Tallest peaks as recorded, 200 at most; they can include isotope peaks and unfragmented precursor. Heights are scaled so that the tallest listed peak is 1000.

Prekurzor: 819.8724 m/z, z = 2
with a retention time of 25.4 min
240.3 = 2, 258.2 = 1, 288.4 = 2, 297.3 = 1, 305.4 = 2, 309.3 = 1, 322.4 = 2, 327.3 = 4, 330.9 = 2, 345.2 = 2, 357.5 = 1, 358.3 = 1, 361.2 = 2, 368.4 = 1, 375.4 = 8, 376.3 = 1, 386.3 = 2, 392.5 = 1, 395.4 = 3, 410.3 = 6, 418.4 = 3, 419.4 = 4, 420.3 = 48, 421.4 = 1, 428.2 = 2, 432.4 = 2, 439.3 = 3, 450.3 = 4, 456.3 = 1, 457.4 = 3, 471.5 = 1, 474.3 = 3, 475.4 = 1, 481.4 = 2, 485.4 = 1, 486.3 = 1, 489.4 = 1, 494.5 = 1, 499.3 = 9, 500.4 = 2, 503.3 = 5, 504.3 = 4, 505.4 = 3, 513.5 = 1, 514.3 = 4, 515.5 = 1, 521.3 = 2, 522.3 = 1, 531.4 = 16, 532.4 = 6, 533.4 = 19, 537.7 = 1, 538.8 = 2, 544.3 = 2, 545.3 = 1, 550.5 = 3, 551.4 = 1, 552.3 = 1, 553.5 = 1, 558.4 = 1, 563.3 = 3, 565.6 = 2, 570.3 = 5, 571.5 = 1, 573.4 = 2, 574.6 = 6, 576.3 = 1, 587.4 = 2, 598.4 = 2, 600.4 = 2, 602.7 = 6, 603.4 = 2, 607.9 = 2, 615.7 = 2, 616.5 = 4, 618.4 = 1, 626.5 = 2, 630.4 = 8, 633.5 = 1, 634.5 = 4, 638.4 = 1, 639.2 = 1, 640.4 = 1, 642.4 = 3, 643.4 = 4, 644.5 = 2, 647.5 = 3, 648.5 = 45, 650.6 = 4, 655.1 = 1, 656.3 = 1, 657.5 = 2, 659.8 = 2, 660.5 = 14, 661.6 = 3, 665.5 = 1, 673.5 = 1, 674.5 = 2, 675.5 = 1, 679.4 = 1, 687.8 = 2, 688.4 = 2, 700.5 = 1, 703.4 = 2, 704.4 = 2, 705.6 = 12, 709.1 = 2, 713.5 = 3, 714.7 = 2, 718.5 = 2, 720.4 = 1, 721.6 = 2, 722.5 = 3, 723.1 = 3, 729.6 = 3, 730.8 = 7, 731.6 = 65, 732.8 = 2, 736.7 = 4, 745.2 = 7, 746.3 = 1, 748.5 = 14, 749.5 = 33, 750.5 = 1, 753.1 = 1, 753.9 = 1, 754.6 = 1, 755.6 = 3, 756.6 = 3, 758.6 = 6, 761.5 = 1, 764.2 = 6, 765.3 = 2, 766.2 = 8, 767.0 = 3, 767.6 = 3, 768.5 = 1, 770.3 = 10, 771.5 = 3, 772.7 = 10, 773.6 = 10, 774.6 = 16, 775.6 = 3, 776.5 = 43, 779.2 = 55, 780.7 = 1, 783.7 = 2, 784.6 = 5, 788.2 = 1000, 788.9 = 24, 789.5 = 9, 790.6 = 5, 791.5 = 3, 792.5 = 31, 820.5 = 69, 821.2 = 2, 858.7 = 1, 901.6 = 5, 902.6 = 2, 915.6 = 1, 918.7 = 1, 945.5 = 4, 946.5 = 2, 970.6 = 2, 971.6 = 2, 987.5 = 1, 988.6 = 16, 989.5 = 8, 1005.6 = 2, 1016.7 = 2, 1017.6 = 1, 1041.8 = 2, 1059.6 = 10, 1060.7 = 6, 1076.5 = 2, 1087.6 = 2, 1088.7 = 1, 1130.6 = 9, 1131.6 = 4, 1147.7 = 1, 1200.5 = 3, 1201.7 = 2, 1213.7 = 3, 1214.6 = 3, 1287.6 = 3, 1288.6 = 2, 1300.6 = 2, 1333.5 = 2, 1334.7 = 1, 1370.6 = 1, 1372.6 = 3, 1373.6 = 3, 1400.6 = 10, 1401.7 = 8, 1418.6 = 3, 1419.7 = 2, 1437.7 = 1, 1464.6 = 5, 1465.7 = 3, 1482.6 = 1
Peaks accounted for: none made
Peptide call: (ac)-ASGSM(ox)AASEEERSLR
ID confidence: tentative
Precursor neutral mass: 1637.730 Da

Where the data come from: Origin (species): Rattus rattus. Peptides were produced with trypsin as the protease. Fragmentation by CID; spectra measured on LTQ Orbitrap Velos. MS2 resolution: low (0.5 m/z tolerance).